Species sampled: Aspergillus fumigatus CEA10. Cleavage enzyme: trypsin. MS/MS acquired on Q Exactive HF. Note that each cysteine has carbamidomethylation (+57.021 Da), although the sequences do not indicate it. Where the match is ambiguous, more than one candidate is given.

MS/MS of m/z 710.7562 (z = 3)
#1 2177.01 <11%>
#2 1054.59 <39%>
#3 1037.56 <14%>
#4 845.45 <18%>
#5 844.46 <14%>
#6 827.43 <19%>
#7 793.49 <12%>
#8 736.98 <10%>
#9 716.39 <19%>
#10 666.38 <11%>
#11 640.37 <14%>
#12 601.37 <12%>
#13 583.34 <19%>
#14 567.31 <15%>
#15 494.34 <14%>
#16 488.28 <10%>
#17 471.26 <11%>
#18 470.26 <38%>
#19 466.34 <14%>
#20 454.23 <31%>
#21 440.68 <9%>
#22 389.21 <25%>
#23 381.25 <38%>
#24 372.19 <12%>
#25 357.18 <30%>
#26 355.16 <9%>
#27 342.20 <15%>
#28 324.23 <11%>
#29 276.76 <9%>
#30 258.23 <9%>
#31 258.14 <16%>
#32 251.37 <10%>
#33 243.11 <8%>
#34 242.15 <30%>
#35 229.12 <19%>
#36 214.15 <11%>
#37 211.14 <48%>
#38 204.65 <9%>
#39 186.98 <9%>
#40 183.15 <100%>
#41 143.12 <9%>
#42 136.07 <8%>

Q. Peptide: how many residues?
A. Residues: 19.

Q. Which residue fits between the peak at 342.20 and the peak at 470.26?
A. The residue mass of glutamine (Q) is 128.06, which matches the gap of 128.06.

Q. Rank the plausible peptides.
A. LDLQIPIIGIPIQDLVNQK (0.99)

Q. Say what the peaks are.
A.
229.12	b2
258.14	y2-NH3
324.23	int(IPI)
342.20	b3
357.18	int(DLQ)
372.19	y3-NH3
381.25	int(PIIG)
389.21	y3
454.23	int(PIQD)
470.26	b4
471.26	y4-NH3
488.28	y4
494.34	int(PIIGI)
567.31	int(PIQDL)
583.34	b5
601.37	y5
666.38	int(PIQDLV)
716.39	y6
793.49	b7
827.43	y7-NH3
844.46	y7
1037.56	y9-NH3
1054.59	y9

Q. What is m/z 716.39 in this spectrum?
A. The identity of the m/z 716.39 peak is y6: the last 6 residues (DLVNQK), charge 1+.